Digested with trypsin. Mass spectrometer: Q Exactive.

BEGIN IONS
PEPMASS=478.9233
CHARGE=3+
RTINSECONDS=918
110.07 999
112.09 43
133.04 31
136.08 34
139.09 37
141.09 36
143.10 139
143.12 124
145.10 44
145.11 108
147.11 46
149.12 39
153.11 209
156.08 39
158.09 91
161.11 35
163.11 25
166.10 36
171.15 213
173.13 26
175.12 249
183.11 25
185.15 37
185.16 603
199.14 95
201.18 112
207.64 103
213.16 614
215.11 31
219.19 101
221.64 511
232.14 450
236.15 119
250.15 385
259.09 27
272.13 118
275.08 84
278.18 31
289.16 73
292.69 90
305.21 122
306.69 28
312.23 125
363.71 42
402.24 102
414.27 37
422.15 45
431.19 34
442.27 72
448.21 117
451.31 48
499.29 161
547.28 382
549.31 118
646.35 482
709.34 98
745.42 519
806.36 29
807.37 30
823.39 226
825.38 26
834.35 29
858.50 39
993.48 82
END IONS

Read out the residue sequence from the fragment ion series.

The precursor, m/z 478.9233 with charge state 3+, has neutral mass 1433.748 Da.

Beginning at water plus a proton (19.018), read the y ions from the C-terminus:
y1 175.12: +156.10 = R
y2 289.16: +114.04 = N
y3 402.24: +113.08 = L/I
y4 549.31: +147.07 = F
y5 709.34: +160.03 = C(+57.02)
y6 823.39: +114.05 = N
y8 993.48: +170.09 = perhaps A + V, or G + L/I (order unknown)
Difference between MH+ and the last y ion: 441.28 = H with the terminal +304.21

b series, read from the N-terminus, starting from a proton (1.007):
b1 442.27: +441.26 = H with the terminal +304.21
b2 499.29: +57.02 = G

Between the cleavages of b 499.29 and y 823.39, by the precursor mass: 113.08 = L/I

The matched peptide is [iTRAQ8plex]-HGINC[Carbamidomethyl]FINR, calculated mass 1433.750 Da. Telling L from I takes more than these masses.

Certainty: 99%
Interpreted peaks:
mz,ion
175.12,y1
289.16,y2
402.24,y3
549.31,y4
709.34,y5
823.39,y6
993.48,y8
442.27,b1
221.64,b1^2+
499.29,b2
250.15,b2^2+
306.69,b3^2+
363.71,b4^2+
158.09,y1-17
272.13,y2-17
806.36,y6-17
414.27,a1
422.15,internal NC[Carbamidomethyl]F
110.07,imm(H)
112.09,imm(R-17)
133.04,imm(C(cam))
305.21,cleaved tag
807.37,y6-17 M+1